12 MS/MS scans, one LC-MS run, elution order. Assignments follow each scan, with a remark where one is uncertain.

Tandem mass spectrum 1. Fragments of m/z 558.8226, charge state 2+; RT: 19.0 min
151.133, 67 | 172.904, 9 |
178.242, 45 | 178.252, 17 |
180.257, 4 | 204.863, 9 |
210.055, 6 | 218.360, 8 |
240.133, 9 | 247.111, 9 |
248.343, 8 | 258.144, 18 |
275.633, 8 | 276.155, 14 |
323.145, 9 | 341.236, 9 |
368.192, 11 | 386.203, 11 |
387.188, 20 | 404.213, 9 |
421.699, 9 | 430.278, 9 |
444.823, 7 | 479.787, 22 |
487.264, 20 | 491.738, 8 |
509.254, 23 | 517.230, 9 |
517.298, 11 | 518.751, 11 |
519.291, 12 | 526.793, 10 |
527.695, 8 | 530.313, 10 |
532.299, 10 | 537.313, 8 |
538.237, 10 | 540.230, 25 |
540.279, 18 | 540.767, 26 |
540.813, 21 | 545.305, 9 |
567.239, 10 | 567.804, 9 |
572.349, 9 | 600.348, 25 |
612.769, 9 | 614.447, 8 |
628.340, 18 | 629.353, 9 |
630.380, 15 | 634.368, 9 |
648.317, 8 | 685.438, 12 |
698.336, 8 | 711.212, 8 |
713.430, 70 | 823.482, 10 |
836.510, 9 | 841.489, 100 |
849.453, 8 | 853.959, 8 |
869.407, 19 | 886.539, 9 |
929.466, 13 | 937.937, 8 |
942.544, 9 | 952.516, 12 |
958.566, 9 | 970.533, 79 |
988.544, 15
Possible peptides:
  GTATRILQEK	0.98
Elemental formula: C47H85N15O16
From protein: RNA polymerase-associated protein CTR9 homolog (CTR9, Q6PD62)
Residues the ladder does not order: A3-R5
Fragment ions: [(276.155, "y(2)"), (404.213, "y(3)"), (517.298, "y(4)"), (630.380, "y(5)"), (958.566, "y(8)"), (479.787, "y(8)++"), (530.313, "y(9)++"), (487.264, "b(5)"), (600.348, "b(6)"), (713.430, "b(7)"), (841.489, "b(8)"), (970.533, "b(9)"), (258.144, "y(2)-H2O"), (386.203, "y(3)-H2O"), (387.188, "y(3)-NH3"), (823.482, "b(8)-H2O"), (952.516, "b(9)-H2O"), (572.349, "a(6)"), (685.438, "a(7)")]

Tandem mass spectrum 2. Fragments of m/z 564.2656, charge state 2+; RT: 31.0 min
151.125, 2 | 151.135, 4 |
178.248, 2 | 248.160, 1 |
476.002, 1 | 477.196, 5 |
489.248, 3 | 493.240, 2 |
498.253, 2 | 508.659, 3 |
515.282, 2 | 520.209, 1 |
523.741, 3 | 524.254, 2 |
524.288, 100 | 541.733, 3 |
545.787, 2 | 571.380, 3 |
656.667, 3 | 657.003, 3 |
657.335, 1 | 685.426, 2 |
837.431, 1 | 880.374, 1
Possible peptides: not identified

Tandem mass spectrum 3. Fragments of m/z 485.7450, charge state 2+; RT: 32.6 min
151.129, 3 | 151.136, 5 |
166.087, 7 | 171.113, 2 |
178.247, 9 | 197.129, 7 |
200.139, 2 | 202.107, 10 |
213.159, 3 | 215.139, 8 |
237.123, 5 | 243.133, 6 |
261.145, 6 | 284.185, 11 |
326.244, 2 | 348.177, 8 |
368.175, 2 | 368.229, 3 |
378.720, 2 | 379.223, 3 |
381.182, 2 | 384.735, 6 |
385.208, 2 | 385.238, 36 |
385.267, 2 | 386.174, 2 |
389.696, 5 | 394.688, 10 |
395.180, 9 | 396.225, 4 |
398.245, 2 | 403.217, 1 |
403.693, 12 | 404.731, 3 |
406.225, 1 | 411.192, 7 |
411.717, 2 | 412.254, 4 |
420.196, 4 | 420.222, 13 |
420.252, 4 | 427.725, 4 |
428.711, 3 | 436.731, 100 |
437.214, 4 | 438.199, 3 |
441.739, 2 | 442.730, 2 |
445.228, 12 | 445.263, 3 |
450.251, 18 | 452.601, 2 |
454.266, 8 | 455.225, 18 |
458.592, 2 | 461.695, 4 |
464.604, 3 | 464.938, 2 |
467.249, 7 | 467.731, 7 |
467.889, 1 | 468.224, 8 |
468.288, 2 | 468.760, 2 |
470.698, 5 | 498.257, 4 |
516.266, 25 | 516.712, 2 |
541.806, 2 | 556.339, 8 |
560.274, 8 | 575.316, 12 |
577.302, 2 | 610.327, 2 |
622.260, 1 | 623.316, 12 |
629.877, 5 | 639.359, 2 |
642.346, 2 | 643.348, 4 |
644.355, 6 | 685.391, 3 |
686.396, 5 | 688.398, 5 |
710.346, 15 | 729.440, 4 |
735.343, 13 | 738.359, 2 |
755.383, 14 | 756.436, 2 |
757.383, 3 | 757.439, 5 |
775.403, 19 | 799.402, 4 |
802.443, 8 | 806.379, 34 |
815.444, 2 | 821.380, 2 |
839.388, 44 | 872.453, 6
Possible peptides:
  QPTQPASEL	0.85
Elemental formula: C41H67N11O16
From protein: Leucine-zipper-like transcriptional regulator 1 (LZTR1, Q8N653)
Residues the ladder does not order: Q1-Q4, P5-A6
Fragment ions: [(261.145, "y(2)"), (348.177, "y(3)"), (516.266, "y(5)"), (455.225, "b(4)"), (623.316, "b(6)"), (710.346, "b(7)"), (839.388, "b(8)"), (243.133, "y(2)-H2O"), (498.257, "y(5)-H2O"), (437.214, "b(4)-H2O"), (438.199, "b(4)-NH3"), (821.380, "b(8)-H2O")]

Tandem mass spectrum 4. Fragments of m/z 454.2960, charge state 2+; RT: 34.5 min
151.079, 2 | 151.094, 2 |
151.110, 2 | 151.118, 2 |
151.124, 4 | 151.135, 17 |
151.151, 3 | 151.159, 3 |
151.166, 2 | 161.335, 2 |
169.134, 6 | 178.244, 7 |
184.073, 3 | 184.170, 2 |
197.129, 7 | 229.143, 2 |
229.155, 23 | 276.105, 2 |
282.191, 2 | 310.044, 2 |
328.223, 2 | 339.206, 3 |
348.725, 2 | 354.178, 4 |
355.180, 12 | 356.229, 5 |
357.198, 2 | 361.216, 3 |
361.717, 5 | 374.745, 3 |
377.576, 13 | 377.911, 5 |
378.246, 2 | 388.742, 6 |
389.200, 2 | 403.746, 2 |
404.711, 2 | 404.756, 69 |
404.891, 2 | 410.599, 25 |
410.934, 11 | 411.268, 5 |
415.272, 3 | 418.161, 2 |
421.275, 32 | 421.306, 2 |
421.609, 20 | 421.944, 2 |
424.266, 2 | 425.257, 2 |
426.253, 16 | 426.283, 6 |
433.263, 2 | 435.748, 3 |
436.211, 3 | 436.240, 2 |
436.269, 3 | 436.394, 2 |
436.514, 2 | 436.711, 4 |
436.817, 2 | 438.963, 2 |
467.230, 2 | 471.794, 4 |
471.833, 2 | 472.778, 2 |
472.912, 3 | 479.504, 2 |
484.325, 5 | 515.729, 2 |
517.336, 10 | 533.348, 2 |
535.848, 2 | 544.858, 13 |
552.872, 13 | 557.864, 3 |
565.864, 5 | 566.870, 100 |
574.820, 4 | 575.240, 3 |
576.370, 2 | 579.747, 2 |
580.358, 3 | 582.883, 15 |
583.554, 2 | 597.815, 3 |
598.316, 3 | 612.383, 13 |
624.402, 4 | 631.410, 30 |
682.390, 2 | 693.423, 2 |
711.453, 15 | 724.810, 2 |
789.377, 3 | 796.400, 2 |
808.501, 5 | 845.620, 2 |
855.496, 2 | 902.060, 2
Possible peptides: no peptide assigned

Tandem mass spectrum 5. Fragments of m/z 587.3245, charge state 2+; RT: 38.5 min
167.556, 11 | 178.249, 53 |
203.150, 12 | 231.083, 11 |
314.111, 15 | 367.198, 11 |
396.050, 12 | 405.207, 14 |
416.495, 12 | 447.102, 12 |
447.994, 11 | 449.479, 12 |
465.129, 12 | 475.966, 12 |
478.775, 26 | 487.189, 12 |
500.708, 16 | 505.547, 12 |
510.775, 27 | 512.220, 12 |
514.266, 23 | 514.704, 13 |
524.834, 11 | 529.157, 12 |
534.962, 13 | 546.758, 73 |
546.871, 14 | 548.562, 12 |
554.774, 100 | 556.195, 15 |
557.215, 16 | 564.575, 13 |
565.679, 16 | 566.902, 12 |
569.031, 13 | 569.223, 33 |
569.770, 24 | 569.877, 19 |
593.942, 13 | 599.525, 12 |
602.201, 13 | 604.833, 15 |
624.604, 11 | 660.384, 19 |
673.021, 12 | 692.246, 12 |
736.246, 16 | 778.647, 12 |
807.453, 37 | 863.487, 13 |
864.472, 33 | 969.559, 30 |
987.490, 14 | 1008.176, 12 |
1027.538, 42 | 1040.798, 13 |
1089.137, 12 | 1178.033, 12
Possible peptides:
  RLQYVFGYK	0.80
Fragment ions: [(367.198, "y(3)"), (514.266, "y(4)"), (660.384, "b(5)"), (807.453, "b(6)"), (864.472, "b(7)"), (1027.538, "b(8)")]

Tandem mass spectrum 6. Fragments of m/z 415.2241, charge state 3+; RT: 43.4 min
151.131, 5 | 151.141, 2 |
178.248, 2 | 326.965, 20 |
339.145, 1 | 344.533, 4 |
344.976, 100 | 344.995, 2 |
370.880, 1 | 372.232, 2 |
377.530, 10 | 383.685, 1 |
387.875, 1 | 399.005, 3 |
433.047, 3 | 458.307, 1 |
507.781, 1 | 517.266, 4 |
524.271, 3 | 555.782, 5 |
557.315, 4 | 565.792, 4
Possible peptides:
  LPFGSSPHRVF	0.60
Fragment ions: [(517.266, "y(9)++"), (565.792, "y(10)++"), (377.530, "y(10)+++")]

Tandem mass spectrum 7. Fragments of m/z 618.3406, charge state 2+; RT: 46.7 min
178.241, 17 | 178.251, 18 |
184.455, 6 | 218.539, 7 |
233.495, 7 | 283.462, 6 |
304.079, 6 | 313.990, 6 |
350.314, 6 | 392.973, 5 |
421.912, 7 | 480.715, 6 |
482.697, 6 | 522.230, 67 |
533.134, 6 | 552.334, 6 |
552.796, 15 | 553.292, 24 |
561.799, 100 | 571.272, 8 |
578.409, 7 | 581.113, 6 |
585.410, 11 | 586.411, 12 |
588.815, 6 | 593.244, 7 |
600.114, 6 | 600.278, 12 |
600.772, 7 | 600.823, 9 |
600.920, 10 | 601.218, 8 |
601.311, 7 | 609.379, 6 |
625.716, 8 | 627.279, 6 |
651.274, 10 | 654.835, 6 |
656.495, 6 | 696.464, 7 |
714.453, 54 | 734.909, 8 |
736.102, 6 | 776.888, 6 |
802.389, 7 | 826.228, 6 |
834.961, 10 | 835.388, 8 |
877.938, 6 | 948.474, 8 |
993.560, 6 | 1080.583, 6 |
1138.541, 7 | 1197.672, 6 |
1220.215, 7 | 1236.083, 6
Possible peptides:
  RSYDEAILRL	0.90
Elemental formula: C54H90N16O17
From protein: Butyrophilin subfamily 2 member A2 (BTN2A2, Q8WVV5)
Residues the ladder does not order: R1-D4, A6-I7
Fragment ions: [(585.410, "y(5)"), (714.453, "y(6)"), (522.230, "b(4)"), (651.274, "b(5)"), (835.388, "b(7)"), (948.474, "b(8)"), (552.796, "b(9)++")]

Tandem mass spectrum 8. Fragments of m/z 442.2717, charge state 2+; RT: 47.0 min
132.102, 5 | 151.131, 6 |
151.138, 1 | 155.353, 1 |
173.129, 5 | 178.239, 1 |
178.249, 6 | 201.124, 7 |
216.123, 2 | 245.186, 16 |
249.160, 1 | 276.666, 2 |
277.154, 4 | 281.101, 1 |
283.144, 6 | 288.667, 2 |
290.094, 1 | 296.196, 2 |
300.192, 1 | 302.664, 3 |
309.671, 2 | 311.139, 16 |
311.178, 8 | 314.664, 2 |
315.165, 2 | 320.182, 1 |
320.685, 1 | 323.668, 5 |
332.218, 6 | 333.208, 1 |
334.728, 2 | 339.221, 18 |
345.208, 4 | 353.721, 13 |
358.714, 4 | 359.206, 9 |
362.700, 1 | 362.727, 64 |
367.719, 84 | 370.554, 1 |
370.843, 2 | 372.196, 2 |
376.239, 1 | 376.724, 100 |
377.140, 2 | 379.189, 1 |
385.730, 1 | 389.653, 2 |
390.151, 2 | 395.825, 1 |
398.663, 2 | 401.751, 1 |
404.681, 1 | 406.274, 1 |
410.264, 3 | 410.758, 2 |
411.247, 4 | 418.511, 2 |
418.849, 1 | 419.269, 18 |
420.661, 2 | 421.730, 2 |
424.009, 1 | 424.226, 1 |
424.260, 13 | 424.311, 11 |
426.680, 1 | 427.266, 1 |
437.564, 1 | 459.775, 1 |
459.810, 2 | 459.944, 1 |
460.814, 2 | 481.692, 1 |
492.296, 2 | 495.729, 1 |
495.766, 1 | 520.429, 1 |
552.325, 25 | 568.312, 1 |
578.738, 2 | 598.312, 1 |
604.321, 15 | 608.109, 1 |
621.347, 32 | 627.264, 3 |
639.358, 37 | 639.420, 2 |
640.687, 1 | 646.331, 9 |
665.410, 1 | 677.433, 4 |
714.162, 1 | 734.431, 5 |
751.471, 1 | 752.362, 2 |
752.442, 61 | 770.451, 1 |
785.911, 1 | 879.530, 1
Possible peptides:
  LPRGQSLL	0.85
Elemental formula: C39H70N12O11
From protein: Metallophosphoesterase MPPED2 (MPPED2, Q15777)
Residues the ladder does not order: P2-Q5
Fragment ions: [(132.102, "y(1)"), (245.186, "y(2)"), (332.218, "y(3)"), (770.451, "y(7)"), (385.730, "y(7)++"), (552.325, "b(5)"), (276.666, "b(5)++"), (639.358, "b(6)"), (320.182, "b(6)++"), (752.442, "b(7)"), (376.724, "b(7)++"), (621.347, "b(6)-H2O"), (311.178, "b(6)-H2O++"), (734.431, "b(7)-H2O"), (367.719, "b(7)-H2O++"), (173.129, "int SL-CO"), (201.124, "int SL")]

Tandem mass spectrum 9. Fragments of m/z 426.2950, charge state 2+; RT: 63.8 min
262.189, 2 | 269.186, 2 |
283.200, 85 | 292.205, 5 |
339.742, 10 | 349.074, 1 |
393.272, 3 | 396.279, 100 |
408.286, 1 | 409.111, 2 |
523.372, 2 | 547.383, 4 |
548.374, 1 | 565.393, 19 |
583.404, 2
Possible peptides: unidentified

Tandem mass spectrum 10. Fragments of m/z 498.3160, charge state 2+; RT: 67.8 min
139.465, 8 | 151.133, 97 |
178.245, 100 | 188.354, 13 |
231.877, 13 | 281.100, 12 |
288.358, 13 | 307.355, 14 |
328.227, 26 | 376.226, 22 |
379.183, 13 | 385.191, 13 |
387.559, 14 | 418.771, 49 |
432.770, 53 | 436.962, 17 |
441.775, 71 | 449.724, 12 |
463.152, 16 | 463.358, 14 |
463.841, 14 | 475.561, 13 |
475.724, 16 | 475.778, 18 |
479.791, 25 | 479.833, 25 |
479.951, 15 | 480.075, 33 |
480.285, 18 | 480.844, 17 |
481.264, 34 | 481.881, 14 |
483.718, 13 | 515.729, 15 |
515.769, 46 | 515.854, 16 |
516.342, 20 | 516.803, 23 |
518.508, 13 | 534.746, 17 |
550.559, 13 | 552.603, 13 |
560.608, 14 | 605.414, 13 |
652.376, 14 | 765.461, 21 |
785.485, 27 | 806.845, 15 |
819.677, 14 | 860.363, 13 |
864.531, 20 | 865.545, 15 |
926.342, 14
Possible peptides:
  LPGLRDLVL	0.90
Elemental formula: C46H82N12O12
From protein: Lysine-specific demethylase 2B (KDM2B, Q8NHM5)
Residues the ladder does not order: G3-D6
Fragment ions: [(785.485, "y(7)"), (441.775, "y(8)++"), (652.376, "b(6)"), (765.461, "b(7)"), (864.531, "b(8)"), (432.770, "b(8)++")]

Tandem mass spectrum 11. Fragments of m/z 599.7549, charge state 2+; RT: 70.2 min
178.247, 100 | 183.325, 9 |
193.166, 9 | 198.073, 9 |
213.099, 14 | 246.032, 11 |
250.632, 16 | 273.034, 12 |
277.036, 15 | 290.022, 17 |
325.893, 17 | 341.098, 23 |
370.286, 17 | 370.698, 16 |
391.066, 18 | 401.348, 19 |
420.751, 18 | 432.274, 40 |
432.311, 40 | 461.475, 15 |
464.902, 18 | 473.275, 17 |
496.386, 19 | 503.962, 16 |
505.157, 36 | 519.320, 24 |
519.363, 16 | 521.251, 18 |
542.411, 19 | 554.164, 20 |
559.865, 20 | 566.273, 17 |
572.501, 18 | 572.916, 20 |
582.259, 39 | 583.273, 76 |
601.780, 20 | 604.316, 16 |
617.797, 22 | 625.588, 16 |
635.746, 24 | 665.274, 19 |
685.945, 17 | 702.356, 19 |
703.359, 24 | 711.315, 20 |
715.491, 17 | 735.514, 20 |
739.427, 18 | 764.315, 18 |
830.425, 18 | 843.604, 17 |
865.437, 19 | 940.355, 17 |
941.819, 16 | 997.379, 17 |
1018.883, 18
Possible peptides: unassigned

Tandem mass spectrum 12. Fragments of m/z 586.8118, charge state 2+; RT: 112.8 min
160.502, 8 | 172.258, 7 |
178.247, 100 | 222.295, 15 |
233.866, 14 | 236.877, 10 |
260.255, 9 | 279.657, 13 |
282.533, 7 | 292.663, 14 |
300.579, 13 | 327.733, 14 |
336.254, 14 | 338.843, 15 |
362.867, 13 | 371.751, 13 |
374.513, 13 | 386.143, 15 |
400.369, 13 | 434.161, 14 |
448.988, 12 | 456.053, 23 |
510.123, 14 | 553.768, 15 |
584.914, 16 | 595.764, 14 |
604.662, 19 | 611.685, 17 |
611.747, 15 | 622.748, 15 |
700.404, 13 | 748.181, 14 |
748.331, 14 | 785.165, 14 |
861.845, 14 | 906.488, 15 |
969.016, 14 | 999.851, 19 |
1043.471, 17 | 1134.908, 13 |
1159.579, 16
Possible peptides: not identified

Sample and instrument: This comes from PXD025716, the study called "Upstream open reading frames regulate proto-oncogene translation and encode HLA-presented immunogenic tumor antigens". Material from Homo sapiens was analysed. Conditions of this sample: material: CD34-enriched hematopoietic progenitor cells from mobilized blood; clinical group: benign (no hematological malignancy); extract: HLA class I peptides (W6/32 immunoaffinity); method: nano-LC-MS/MS, Orbitrap Fusion Lumos, CID, positive. The peptides were analyzed without enzymatic digestion. Fragmented using CID.